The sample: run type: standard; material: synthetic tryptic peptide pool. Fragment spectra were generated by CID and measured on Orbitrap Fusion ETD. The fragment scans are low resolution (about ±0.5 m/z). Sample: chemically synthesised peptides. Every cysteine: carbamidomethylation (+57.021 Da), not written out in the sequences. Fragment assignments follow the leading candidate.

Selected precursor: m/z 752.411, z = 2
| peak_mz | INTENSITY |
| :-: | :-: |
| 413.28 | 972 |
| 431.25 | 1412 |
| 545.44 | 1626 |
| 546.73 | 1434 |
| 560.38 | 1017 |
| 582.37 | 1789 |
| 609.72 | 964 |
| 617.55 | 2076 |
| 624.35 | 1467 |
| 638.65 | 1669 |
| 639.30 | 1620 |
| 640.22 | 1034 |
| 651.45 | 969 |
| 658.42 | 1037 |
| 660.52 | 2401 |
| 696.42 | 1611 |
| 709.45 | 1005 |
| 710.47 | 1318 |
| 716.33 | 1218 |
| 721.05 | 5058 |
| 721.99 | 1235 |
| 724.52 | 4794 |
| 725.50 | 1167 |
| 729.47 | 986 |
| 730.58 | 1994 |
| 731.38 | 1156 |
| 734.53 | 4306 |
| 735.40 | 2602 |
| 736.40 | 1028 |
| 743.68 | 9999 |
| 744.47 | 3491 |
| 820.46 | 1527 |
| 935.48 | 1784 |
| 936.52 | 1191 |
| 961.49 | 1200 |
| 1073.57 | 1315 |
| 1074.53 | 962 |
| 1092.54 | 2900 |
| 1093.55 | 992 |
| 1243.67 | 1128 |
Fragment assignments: no ion series assigned
Putative peptide: not identified